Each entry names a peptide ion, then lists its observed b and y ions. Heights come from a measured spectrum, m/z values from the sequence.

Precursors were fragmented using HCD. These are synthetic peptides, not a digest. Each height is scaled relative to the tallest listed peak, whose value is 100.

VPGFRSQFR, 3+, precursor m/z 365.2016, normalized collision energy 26
175.119 3 y1
420.727 6 y6(2+)
449.238 68 y7(2+)
450.246 6 y3
497.764 100 y8(2+)
537.278 2 y4

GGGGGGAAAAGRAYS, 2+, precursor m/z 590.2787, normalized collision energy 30
106.050 1 y1
115.050 3 b2
172.072 6 b3
229.093 13 b4
269.113 7 y2
286.115 13 b5
343.136 9 b6
414.173 14 b7
420.707 5 b12(2+)
456.226 11 b13(2+)
485.210 16 b8
496.251 3 y4
533.257 1 y13(2+)
537.757 5 b14(2+)
553.273 41 y5
556.247 9 b9
561.768 1 y14(2+)
624.310 65 y6
627.284 4 b10
695.347 86 y7
766.384 100 y8
837.421 27 y9
840.407 4 b12
894.443 26 y10
911.444 10 b13
951.464 17 y11
1008.486 4 y12
1065.507 2 y13

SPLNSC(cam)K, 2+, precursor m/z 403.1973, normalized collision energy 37
147.113 68 y1
185.092 50 b2
298.176 5 b3
307.143 86 y2
359.681 20 y6(2+)
394.175 80 y3
412.219 6 b4
508.218 95 y4
621.302 100 y5

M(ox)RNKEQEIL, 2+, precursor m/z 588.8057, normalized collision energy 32
132.102 10 y1
245.186 18 y2
304.144 8 b2
338.166 9 b5(2+)
402.195 29 b6(2+)
418.187 13 b3
466.716 100 b7(2+)
523.258 77 b8(2+)
546.282 13 b4
675.324 23 b5
803.383 19 b6
932.425 31 b7
1045.510 3 b8

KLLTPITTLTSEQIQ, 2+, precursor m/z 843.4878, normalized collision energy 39
147.076 100 y1
242.186 5 b2
260.160 37 y2
355.270 11 b3
384.255 2 b7(2+)
456.318 34 b4
491.321 2 b9(2+)
541.845 4 b10(2+)
553.371 6 b5
666.455 14 b6
767.503 13 b7
868.550 21 b8
981.634 15 b9
1082.682 6 b10
1169.714 3 b11
1298.757 3 b12
1426.815 2 b13

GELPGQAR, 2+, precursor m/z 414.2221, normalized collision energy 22
187.071 23 b2
264.648 60 y5(2+)
300.155 12 b3
321.190 22 y6(2+)
431.236 6 y4
528.289 100 y5
641.373 8 y6